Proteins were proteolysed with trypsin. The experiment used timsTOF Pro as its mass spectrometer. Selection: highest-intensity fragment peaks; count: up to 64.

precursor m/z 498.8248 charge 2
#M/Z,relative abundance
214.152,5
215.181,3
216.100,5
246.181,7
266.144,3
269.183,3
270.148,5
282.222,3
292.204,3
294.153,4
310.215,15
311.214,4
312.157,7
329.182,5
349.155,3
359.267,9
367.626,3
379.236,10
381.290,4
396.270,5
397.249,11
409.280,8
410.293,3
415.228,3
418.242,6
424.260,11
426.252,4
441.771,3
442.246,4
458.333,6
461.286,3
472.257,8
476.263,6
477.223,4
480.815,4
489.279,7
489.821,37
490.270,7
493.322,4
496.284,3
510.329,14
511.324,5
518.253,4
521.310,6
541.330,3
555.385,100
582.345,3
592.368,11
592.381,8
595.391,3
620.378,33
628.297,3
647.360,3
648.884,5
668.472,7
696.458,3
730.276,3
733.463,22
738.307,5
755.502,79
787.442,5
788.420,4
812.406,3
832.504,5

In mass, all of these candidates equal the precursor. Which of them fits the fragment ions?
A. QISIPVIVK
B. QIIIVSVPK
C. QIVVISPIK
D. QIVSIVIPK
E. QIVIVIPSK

QISIPVIVK, option A. Looking at matched b and y ions, we get 7 for A, 1 for B, 1 for C, 2 for D and 1 for E.

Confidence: firm
Annotation: 555.385: y5 | 755.502: y7 | 489.821: p-H2O²⁺ | 620.378: b6-H2O | 733.463: b7-H2O | 424.260: b4-H2O | 359.267: y3 | 409.280: internal PVIV | 246.181: y2 | 668.472: y6 | 312.157: b3-NH3 | 458.333: y4 | 521.310: b5-H2O | 329.182: b3 | 214.152: a2